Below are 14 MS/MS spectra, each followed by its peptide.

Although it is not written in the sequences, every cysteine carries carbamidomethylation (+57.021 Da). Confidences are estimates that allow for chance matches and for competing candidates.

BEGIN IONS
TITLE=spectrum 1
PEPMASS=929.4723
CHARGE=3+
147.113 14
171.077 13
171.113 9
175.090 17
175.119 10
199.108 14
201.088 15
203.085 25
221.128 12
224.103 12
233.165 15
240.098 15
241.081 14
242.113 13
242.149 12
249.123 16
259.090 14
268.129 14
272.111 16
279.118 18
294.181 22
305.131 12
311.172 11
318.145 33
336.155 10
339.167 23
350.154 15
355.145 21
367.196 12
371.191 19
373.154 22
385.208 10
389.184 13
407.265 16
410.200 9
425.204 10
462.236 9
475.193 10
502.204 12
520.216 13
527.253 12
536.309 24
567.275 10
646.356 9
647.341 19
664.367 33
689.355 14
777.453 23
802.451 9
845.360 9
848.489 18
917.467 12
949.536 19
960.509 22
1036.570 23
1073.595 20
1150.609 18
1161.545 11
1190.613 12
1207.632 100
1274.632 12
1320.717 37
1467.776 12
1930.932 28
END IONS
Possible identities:
* TPSVTSLAVPTTVEELEDEVEREQK 0.90
Formula: C118H196N30O47
Calculated monoisotopic mass: 2785.3869 Da
Precursor error: +2.9 ppm
Bond coverage: 8 of 24
Residues whose order the peaks leave open: T1-P2, S3-V4, T5-V9, P10-E15, E17-D18, E19-V20, E21-Q24
Labelled peaks: 147.113 = y1 | 171.113 = a2 | 199.108 = b2 | 268.129 = b3-18 | 367.196 = b4-18 | 385.208 = b4 | 689.355 = y5 | 917.467 = y7 | 1036.570 = b11-18 | 1161.545 = y9 | 1274.632 = y10 | 1930.932 = y16

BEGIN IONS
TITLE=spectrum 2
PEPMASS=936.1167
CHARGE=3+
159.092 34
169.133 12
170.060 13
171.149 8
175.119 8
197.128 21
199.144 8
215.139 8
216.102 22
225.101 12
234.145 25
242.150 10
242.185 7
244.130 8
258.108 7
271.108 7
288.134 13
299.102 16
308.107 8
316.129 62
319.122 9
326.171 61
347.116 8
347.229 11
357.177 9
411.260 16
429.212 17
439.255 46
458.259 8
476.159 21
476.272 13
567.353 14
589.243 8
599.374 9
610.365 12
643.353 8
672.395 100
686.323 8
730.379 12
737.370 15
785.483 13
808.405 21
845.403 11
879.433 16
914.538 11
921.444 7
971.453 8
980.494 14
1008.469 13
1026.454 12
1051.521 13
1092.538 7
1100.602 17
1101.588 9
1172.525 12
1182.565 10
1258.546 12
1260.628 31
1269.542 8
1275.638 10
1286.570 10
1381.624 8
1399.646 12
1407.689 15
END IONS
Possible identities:
* WELQDDKEQNLFCWEIPVEIKS 0.99
Formula: C127H188N30O40S
Calculated monoisotopic mass: 2805.3320 Da
Precursor error: -1.3 ppm
Bond coverage: 12 of 21
Residues whose order the peaks leave open: W1-E2, Q4-Q9, W14-E15, P17-V18, K21-S22
Labelled peaks: 159.092 = immonium W | 169.133 = internal PV-28 | 197.128 = internal PV | 234.145 = y2 | 242.150 = internal LQ | 242.185 = internal IK | 244.130 = internal DK | 258.108 = internal EQ | 288.134 = a2 | 308.107 = internal FC | 316.129 = b2 | 319.122 = internal CW-28 | 326.171 = internal PVE | 347.116 = internal CW | 347.229 = y3 | 357.177 = internal LQD | 429.212 = b3 | 439.255 = internal EIPV | 458.259 = y4-18 | 476.159 = internal CWE | 476.272 = y4 | 567.353 = internal PVEIK | 589.243 = internal CWEI | 672.395 = y6 | 785.483 = y7 | 1026.454 = b8-18 | 1100.602 = y9 | 1172.525 = b9 | 1260.628 = y10 | 1269.542 = b10-17 | 1286.570 = b10 | 1381.624 = b11-18 | 1399.646 = b11 | 1407.689 = y11

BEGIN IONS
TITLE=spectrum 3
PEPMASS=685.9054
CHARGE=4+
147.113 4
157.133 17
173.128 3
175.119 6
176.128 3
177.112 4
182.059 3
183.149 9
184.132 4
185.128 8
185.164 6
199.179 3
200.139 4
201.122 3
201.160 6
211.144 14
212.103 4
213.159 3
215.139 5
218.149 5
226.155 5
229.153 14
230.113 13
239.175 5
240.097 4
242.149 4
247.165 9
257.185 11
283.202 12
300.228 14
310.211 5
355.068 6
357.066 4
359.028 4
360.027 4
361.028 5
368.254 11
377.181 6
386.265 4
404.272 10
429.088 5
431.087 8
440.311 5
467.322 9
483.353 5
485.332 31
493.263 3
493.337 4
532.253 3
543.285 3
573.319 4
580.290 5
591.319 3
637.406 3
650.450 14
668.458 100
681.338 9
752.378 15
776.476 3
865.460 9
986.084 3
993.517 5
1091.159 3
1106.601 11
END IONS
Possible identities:
* ALTQFPLPKNLLAKVIQIATSSSTAK 0.90
Formula: C125H214N32O36
Calculated monoisotopic mass: 2739.5899 Da
Precursor error: +1.0 ppm
Bond coverage: 10 of 25
Residues whose order the peaks leave open: A1-L2, T3-V15, S22-T24
Labelled peaks: 147.113 = y1 | 157.133 = a2 | 185.128 = b2 | 200.139 = y2-18 | 201.122 = y2-17 | 218.149 = y2 | 493.263 = y5 | 543.285 = b5-18 | 580.290 = y6 | 681.338 = y7 | 752.378 = y8 | 865.460 = y9 | 993.517 = y10 | 1106.601 = y11

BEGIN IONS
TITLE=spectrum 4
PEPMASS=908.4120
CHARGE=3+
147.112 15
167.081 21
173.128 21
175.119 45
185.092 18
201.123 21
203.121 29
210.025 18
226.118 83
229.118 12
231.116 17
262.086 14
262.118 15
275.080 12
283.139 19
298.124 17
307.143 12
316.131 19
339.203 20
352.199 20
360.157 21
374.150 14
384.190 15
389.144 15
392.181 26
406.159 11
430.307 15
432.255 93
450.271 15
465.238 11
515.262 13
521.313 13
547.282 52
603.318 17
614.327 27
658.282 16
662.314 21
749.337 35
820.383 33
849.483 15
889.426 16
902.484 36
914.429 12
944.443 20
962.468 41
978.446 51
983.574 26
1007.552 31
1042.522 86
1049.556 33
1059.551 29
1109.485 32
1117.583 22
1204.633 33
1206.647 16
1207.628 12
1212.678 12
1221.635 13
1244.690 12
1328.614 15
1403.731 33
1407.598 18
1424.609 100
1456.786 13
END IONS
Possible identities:
* TVNCVSWNPQIPSMMASASDDGTVR 0.90
Formula: C112H179N33O40S3
Calculated monoisotopic mass: 2722.2149 Da
Precursor error: -0.3 ppm
Bond coverage: 10 of 24
Residues whose order the peaks leave open: T1-V2, N3-I11, P12-M14, A16-S17, G22-V24
Labelled peaks: 173.128 = a2 | 175.119 = y1 | 201.123 = b2 | 298.124 = internal PSM-18 | 316.131 = internal PSM | 339.203 = internal PQI | 374.150 = internal VNC | 432.255 = y4 | 547.282 = y5 | 662.314 = y6 | 749.337 = y7 | 820.383 = y8 | 978.446 = y10 | 1109.485 = y11 | 1424.609 = y14

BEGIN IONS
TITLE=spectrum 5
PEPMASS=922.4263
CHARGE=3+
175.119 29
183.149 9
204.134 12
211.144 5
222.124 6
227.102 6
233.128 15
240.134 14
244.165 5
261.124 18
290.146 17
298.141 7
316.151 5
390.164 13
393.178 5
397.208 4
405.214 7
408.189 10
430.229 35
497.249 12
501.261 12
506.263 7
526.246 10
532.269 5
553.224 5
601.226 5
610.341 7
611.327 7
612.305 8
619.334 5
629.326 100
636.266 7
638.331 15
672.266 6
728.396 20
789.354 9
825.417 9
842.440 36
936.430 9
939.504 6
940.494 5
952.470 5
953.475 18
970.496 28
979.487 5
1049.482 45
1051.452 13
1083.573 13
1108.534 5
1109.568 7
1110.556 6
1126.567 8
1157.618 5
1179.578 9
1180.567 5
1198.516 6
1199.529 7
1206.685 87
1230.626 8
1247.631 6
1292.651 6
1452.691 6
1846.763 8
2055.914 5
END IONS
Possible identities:
* LDSVESVLPYEYTAFDFCQAPEGK 0.90
Formula: C125H181N27O42S
Calculated monoisotopic mass: 2764.2578 Da
Precursor error: -0.3 ppm
Bond coverage: 10 of 23
Residues whose order the peaks leave open: L1-S3, V4-P9, Y10-A14, P21-E22, G23-K24
Labelled peaks: 204.134 = y2 | 298.141 = b3-18 | 316.151 = b3 | 390.164 = internal PYE | 397.208 = b4-18 | 430.229 = y4 | 501.261 = y5 | 526.246 = b5-18 | 553.224 = internal PYEY | 612.305 = y6-17 | 629.326 = y6 | 789.354 = y7 | 936.430 = y8 | 940.494 = b9 | 1051.452 = y9 | 1198.516 = y10 | 1199.529 = y10 isotope

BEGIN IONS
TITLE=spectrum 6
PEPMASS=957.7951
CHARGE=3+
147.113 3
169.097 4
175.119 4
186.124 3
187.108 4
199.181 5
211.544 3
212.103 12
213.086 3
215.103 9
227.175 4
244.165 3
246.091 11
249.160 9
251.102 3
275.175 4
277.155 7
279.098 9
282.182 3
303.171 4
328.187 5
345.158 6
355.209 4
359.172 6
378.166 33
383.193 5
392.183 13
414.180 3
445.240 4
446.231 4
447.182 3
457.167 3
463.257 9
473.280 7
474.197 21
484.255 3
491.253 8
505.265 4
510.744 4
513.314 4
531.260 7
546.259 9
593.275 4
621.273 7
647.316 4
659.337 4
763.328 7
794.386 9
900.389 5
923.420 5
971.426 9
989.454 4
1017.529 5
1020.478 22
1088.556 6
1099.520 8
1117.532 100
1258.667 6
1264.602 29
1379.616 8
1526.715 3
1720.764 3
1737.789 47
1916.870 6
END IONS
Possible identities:
* VDYILSVMNVPNFDFPPEFYEHAK 0.99
Formula: C136H191N29O38S
Calculated monoisotopic mass: 2870.3626 Da
Precursor error: +0.3 ppm
Bond coverage: 14 of 23
Residues whose order the peaks leave open: V1-D2, L5-V10, P11-F13, H22-A23
Labelled peaks: 147.113 = y1 | 187.108 = a2 | 199.181 = internal IL-28 | 212.103 = internal PN | 215.103 = b2 | 227.175 = internal IL | 246.091 = internal MN | 249.160 = internal YI-28 | 251.102 = internal DY-28 | 277.155 = internal YI | 279.098 = internal DY | 345.158 = internal VMN | 355.209 = y3 | 359.172 = internal PNF | 378.166 = b3 | 392.183 = internal DYI | 463.257 = a4 | 474.197 = internal PNFD | 484.255 = y4 | 491.253 = b4 | 505.265 = internal DYIL | 510.744 = y8^2 | 647.316 = y5 | 763.328 = internal PPEFYE | 794.386 = y6 | 923.420 = y7 | 1020.478 = y8 | 1099.520 = y9-18 | 1117.532 = y9 | 1264.602 = y10 | 1379.616 = y11 | 1720.764 = y14-17 | 1737.789 = y14

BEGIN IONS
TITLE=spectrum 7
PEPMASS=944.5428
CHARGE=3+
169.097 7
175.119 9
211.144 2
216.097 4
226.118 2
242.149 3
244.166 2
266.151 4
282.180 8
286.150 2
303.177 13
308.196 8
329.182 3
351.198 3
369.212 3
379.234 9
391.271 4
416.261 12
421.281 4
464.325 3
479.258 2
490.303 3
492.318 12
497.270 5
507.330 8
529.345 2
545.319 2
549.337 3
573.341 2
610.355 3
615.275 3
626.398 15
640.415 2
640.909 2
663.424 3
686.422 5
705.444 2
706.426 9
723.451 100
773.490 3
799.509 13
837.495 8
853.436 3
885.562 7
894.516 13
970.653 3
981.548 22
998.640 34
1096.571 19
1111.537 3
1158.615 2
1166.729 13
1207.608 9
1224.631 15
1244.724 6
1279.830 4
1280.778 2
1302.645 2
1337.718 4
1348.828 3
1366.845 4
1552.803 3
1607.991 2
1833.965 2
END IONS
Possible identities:
* KAPPLPPALIPALSQLQDSGNPPLIQR 0.99
Formula: C129H215N35O36
Calculated monoisotopic mass: 2830.6069 Da
Precursor error: -0.1 ppm
Bond coverage: 18 of 26
Residues whose order the peaks leave open: K1-L5, P6-L9, P11-A12
Labelled peaks: 169.097 = internal AP | 175.119 = y1 | 211.144 = internal PL | 216.097 = internal SQ | 242.149 = internal QL | 266.151 = internal APP | 282.180 = internal PAL | 286.150 = y2-17 | 303.177 = y2 | 308.196 = internal PPL | 329.182 = internal LSQ | 369.212 = internal PALS | 379.234 = internal APPL | 416.261 = y3 | 421.281 = internal PPLI | 490.303 = b5-17 | 492.318 = internal PPALI | 497.270 = internal PALSQ | 507.330 = b5 | 529.345 = y4 | 549.337 = internal PPLIQ | 573.341 = internal PPLPPA | 610.355 = internal PALSQL | 626.398 = y5 | 640.415 = b13^2 | 706.426 = y6-17 | 723.451 = y6 | 837.495 = y7 | 885.562 = b9 | 894.516 = y8 | 981.548 = y9 | 998.640 = b10 | 1096.571 = y10 | 1166.729 = b12 | 1207.608 = y11-17 | 1224.631 = y11 | 1337.718 = y12 | 1348.828 = b14-18 | 1366.845 = b14 | 1552.803 = y14 | 1607.991 = b16 | 1833.965 = y17

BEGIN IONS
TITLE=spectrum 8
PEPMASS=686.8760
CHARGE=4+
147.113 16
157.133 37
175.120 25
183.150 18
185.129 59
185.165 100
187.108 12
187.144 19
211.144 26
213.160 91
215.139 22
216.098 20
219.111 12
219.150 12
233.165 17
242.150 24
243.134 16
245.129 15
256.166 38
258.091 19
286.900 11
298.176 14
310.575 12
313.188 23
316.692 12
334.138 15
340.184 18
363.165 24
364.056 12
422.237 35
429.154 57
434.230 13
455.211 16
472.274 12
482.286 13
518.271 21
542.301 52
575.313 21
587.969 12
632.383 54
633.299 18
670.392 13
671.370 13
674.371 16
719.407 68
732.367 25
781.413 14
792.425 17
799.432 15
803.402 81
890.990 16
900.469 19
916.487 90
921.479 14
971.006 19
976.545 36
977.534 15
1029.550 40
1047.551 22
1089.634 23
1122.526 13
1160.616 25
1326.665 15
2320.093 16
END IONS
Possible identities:
* VLVTNFICTLTAGHQIGTVSPLFQK 0.90
Formula: C125H202N32O35S
Calculated monoisotopic mass: 2743.4731 Da
Precursor error: +0.7 ppm
Bond coverage: 8 of 24
Residues whose order the peaks leave open: V1-L2, V3-L10, T11-Q15, G17-V19, P21-L22, F23-Q24
Labelled peaks: 147.113 = y1 | 185.165 = a2 | 213.160 = b2 | 298.176 = internal SPL | 316.692 = y5^2 | 363.165 = internal TNF | 422.237 = y3 | 632.383 = y5 | 719.407 = y6 | 792.425 = y15^2 | 890.990 = y17-17^2 | 971.006 = y18-17^2 | 976.545 = y9 | 1089.634 = y10

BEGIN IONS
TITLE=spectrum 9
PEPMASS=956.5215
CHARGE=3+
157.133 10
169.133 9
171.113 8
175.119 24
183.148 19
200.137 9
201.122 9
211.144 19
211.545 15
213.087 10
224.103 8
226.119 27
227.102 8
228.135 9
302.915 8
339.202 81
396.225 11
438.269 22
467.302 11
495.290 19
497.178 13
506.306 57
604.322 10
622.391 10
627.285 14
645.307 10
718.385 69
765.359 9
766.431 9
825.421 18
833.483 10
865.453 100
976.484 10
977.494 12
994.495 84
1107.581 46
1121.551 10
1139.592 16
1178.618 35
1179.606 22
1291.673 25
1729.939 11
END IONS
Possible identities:
* GCVGLSAPQLGVPLQVLALEFPDALFR 0.90
Formula: C132H211N33O36S
Calculated monoisotopic mass: 2866.5415 Da
Precursor error: +0.4 ppm
Bond coverage: 9 of 26
Residues whose order the peaks leave open: G1-A7, P8-V12, P13-L17, P22-D23, A24-F26
Labelled peaks: 171.113 = internal GL | 175.119 = y1 | 183.148 = internal PL-28 | 200.137 = internal QV-28 | 201.122 = internal LS | 211.144 = internal PL | 213.087 = internal PD | 226.119 = internal PQ | 228.135 = internal QV | 339.202 = internal PQL | 396.225 = internal PQLG | 438.269 = internal VPLQ | 495.290 = internal PQLGV | 506.306 = y4 | 622.391 = internal PLQVLA | 627.285 = b7-18 | 645.307 = b7 | 718.385 = y6 | 865.453 = y7 | 976.484 = y8-18 | 977.494 = y8-18 isotope | 994.495 = y8 | 1107.581 = y9 | 1139.592 = b12 | 1178.618 = y10

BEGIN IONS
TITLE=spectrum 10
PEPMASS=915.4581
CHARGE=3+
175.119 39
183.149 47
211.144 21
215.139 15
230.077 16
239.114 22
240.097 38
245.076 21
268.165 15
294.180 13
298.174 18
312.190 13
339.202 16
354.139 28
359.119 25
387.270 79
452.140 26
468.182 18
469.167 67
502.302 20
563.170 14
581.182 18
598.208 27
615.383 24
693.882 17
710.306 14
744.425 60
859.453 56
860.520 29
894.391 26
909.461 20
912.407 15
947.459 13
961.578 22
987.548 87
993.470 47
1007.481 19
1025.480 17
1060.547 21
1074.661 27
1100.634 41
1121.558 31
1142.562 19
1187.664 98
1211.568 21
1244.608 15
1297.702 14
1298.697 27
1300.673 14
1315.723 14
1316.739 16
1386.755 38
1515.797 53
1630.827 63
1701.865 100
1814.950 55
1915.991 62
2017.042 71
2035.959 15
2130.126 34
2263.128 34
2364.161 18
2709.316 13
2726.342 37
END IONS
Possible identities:
* QQNDELTTLADEAQSLKDEIDVLR 0.99
Formula: C114H190N32O46
Calculated monoisotopic mass: 2743.3512 Da
Precursor error: +0.5 ppm
Bond coverage: 18 of 23
Residues whose order the peaks leave open: Q1-E5, V22-L23
Labelled peaks: 175.119 = y1 | 215.139 = internal LT | 230.077 = internal ND | 239.114 = b2-18 | 240.097 = b2-17 | 245.076 = internal DE | 354.139 = b3-17 | 359.119 = internal NDE | 387.270 = y3 | 468.182 = b4-18 | 469.167 = b4-17 | 502.302 = y4 | 598.208 = b5-17 | 615.383 = y5 | 693.882 = y12^2 | 710.306 = b6-18 | 744.425 = y6 | 859.453 = y7 | 909.461 = p-18^3 | 912.407 = b8-18 | 987.548 = y8 | 1025.480 = b9-18 | 1100.634 = y9 | 1187.664 = y10 | 1297.702 = y11-18 | 1298.697 = y11-17 | 1315.723 = y11 | 1386.755 = y12 | 1515.797 = y13 | 1630.827 = y14 | 1701.865 = y15 | 1814.950 = y16 | 1915.991 = y17 | 2017.042 = y18 | 2130.126 = y19

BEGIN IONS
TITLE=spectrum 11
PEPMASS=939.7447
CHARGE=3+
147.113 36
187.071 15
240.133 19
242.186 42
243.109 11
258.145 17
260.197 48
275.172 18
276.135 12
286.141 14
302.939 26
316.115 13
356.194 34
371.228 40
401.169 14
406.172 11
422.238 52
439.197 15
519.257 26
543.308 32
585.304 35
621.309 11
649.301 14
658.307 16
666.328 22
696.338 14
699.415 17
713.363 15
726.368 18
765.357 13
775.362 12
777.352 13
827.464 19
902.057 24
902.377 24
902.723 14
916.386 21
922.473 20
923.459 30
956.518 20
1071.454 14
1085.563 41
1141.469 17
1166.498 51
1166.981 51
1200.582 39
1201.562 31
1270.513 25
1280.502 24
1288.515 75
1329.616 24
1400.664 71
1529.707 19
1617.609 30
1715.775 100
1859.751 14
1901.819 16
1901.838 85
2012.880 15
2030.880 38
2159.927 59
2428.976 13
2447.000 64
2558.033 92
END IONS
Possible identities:
* IKEDGDEEGEGEEAEDEEQRGPELK 0.99
Formula: C113H177N31O53
Calculated monoisotopic mass: 2816.2108 Da
Precursor error: +0.5 ppm
Bond coverage: 19 of 24
Residues whose order the peaks leave open: I1-K2, G5-D6, G9-E10, G11-E12, G21-P22
Labelled peaks: 147.113 = y1 | 187.071 = internal EG | 240.133 = internal KE-18 | 242.186 = b2 | 258.145 = internal KE | 260.197 = y2 | 316.115 = internal EEG | 371.228 = b3 | 543.308 = y5 | 658.307 = b6 | 699.415 = y6 | 765.357 = y13^2 | 827.464 = y7 | 916.386 = b8 | 956.518 = y8 | 1071.454 = y19-18^2 | 1085.563 = y9 | 1141.469 = b11-18 | 1166.498 = y21^2 | 1200.582 = y10 | 1270.513 = b12-18 | 1288.515 = b12 | 1329.616 = y11 | 1400.664 = y12 | 1529.707 = y13 | 1715.775 = y15 | 1901.838 = y17 | 2012.880 = y18-18 | 2030.880 = y18 | 2159.927 = y19 | 2428.976 = b22 | 2447.000 = y22 | 2558.033 = b23

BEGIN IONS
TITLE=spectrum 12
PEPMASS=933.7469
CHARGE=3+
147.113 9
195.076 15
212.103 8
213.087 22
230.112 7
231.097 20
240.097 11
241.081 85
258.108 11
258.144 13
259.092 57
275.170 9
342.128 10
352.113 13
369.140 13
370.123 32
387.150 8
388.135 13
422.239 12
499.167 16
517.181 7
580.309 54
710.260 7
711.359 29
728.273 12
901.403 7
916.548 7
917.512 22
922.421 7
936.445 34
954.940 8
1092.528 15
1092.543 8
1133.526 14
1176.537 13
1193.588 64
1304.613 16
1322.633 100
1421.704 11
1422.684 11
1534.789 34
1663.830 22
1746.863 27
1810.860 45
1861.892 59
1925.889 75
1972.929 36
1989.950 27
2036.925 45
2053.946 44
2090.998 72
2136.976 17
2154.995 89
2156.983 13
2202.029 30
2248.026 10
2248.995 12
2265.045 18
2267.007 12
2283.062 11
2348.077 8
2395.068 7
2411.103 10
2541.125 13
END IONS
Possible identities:
* EEEEQTQDM(ox)ELVETRPSGDGTFQK 0.99
Formula: C114H179N31O49S
Calculated monoisotopic mass: 2798.2189 Da
Precursor error: +0.0 ppm
Bond coverage: 18 of 23
Residues whose order the peaks leave open: P16-D19, G20-T21
Labelled peaks: 147.113 = y1 | 212.103 = internal QT-18 | 230.112 = internal QT | 231.097 = a2 | 240.097 = internal EQ-18 | 241.081 = b2-18 | 258.108 = internal EQ | 258.144 = y2-17 | 259.092 = b2 | 275.170 = y2 | 369.140 = internal EEQ-18 | 370.123 = b3-18 | 387.150 = internal EEQ | 388.135 = b3 | 422.239 = y3 | 499.167 = b4-18 | 517.181 = b4 | 580.309 = y5 | 711.359 = y13^2 | 728.273 = b6-18 | 936.445 = y9 | 954.940 = y17-17^2 | 1092.543 = y10 | 1133.526 = y20-17^2 | 1193.588 = y11 | 1304.613 = y12-18 | 1322.633 = y12 | 1421.704 = y13 | 1534.789 = y14 | 1663.830 = y15 | 1746.863 = y16-64 | 1810.860 = y16 | 1861.892 = y17-64 | 1925.889 = y17 | 1989.950 = y18-64 | 2036.925 = y18-17 | 2053.946 = y18 | 2090.998 = y19-64 | 2136.976 = y19-18 | 2154.995 = y19 | 2265.045 = y20-18 | 2283.062 = y20 | 2395.068 = y21-17 | 2541.125 = y22

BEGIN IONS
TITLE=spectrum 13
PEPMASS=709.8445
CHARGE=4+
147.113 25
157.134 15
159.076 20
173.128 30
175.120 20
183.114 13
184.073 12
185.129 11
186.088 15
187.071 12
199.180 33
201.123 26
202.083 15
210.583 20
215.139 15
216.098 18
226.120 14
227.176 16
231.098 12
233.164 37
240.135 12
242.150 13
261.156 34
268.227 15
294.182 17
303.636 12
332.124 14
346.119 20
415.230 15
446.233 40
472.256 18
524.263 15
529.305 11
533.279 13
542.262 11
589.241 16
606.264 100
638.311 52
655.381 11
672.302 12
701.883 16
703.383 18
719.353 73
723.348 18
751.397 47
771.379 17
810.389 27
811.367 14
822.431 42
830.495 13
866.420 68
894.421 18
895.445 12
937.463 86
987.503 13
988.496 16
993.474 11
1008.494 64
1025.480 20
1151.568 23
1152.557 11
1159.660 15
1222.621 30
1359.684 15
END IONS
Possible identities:
* SANSSLEGTVTEMAVHAATIFLCGQNK 0.90
Formula: C119H194N34O42S2
Calculated monoisotopic mass: 2835.3531 Da
Precursor error: -1.5 ppm
Bond coverage: 11 of 26
Residues whose order the peaks leave open: S1-A2, N3-T11, E12-V15, A18-I20, G24-Q25
Labelled peaks: 147.113 = y1 | 159.076 = b2 | 261.156 = y2 | 303.636 = y5^2 | 346.119 = internal CGQ | 446.233 = y4 | 542.262 = b6-18 | 589.241 = y5-17 | 606.264 = y5 | 719.353 = y6 | 866.420 = y7 | 895.445 = y16^2 | 937.463 = y17-17^2 | 1151.568 = y10 | 1222.621 = y11 | 1359.684 = y12

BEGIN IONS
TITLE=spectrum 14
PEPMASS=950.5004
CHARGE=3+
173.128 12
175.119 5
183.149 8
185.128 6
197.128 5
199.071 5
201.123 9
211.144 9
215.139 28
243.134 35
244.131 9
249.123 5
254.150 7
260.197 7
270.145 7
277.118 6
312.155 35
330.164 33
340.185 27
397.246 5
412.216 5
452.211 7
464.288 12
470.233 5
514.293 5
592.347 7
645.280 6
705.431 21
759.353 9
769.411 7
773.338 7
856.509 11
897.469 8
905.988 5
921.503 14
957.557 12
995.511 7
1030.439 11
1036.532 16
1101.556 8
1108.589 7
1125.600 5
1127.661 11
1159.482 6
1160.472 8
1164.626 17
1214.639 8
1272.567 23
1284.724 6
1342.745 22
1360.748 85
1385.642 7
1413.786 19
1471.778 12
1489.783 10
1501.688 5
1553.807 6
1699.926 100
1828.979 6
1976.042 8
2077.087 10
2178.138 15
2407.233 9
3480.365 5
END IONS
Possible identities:
* LESLSAATTFEPLEPVKDTDIQGFLK 0.99
Formula: C129H205N29O43
Calculated monoisotopic mass: 2848.4746 Da
Precursor error: +1.7 ppm
Bond coverage: 17 of 25
Residues whose order the peaks leave open: L1-E2, S5-A7, P12-L13, P15-V16, T19-D20, G23-F24, L25-K26
Labelled peaks: 173.128 = internal SL-28 | 183.149 = internal PL-28 | 197.128 = internal PV | 201.123 = internal SL | 211.144 = internal PL | 215.139 = a2 | 243.134 = b2 | 244.131 = internal KD | 249.123 = internal TF | 260.197 = y2 | 277.118 = internal FE | 312.155 = b3-18 | 330.164 = b3 | 340.185 = internal EPL | 464.288 = y4 | 592.347 = y5 | 705.431 = y6 | 905.988 = y16-18^2 | 921.503 = y8 | 1036.532 = y9 | 1164.626 = y10 | 1342.745 = y12-18 | 1360.748 = y12 | 1471.778 = y13-18 | 1489.783 = y13 | 1699.926 = y15 | 1828.979 = y16 | 1976.042 = y17 | 2077.087 = y18 | 2178.138 = y19 | 2407.233 = y22

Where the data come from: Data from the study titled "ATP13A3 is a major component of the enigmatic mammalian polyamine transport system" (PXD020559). Taxon: Cricetulus griseus. For digestion, trypsin was used. MS used: Q Exactive HF. The peak lists were processed by MaxQuant, which moves fragments of known charge to their 1+ m/z.